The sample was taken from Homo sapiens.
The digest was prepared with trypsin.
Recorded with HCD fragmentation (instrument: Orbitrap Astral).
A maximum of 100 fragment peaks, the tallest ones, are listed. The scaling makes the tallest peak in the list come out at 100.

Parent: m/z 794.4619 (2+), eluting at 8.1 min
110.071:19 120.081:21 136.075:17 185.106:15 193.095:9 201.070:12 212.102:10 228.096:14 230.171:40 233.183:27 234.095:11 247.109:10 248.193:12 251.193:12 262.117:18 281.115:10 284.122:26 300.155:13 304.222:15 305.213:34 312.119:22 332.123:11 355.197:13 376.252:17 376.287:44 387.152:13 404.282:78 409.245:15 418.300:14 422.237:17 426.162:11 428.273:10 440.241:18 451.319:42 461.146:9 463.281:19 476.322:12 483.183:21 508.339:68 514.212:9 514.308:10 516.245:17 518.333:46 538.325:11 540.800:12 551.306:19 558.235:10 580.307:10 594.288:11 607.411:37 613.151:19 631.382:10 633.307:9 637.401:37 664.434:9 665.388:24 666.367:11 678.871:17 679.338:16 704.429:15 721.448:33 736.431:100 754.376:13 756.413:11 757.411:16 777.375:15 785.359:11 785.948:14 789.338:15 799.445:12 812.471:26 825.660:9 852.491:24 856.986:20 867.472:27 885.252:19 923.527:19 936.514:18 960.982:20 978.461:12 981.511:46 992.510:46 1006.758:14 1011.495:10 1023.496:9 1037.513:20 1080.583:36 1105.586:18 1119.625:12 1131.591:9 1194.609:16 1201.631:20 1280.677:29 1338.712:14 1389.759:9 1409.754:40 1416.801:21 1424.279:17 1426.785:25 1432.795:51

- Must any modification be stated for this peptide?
  Yes, the following: a TMTpro tag on the N-terminus and a TMTpro tag on K9.

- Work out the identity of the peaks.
  y1+ +K(tmtpro) 451.319; y2+ +G 508.339; y3+ +V 607.411; y4+ +N 721.448; y5+ +M 852.491; y6+ +A 923.527; b1+ +(tmtpro)-V 404.282; b2+ +N 518.333; b3+ +F 665.388; b4+ +A 736.431; b5+ +M 867.472; b6+ +N 981.511; b7+ +V 1080.583; y4-NH3+ 704.429; a1+ 376.287; a3+ 637.401; precursor-NH3++ 785.948; immonium F 120.081; whole tag 305.213

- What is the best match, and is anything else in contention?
  (tmtpro)-VNFAMNVGK(tmtpro) (confidence 0.99)

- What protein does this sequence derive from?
  Pyruvate kinase PKM (PKM, P14618), residues 490 to 498.

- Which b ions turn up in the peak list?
  b1, b2, b3, b4, b5, b6 and b7.

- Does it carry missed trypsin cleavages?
  Missed sites: 0.